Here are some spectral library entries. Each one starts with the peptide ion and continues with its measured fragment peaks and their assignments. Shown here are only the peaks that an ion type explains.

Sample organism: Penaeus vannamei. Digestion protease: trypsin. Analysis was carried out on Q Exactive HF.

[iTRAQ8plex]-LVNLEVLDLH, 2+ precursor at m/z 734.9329
1200.707(15%) <b(8)>
972.589(12%) <b(6)>
873.529(25%) <b(5)>
744.486(11%) <b(4)>
631.406(16%) <b(3)>
517.357(16%) <b(2)>
418.290(54%) <b(1)>
390.293(7%) <a(1)>
384.187(11%) <y(3)>
269.160(23%) <y(2)>
251.149(7%) <y(2)-H2O>
156.076(100%) <y(1)>
110.071(48%) <imm. H>
102.055(8%) <imm. E>
Match confidence: 99%

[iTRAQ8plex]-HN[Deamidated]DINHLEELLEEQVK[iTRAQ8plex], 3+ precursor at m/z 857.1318
936.519(17%) <y(5)>
899.443(26%) <b(5)>
807.495(30%) <y(4)>
760.885(26%) <b(10)++>
704.344(52%) <b(9)++>
639.817(27%) <b(8)++>
557.297(20%) <b(2)>
518.757(39%) <b(6)++>
451.315(100%) <y(1)>
305.209(73%) <tag ion>
110.071(71%) <imm. H>
102.055(17%) <imm. E>
Match confidence: 90%
Close rivals: [iTRAQ8plex]-HNDIN[Deamidated]HLEELLEEQVK[iTRAQ8plex] - 5%

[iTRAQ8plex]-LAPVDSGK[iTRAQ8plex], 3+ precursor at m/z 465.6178
800.482(4%) <b(5)>
710.397(22%) <y(4)>
692.386(7%) <y(4)-H2O>
595.371(14%) <y(3)>
508.337(25%) <y(2)>
489.331(100%) <b(2)>
451.315(30%) <y(1)>
418.294(56%) <b(1)>
390.302(6%) <a(1)>
312.154(19%) <int(PVD)>
305.208(26%) <tag ion>
Match confidence: 99%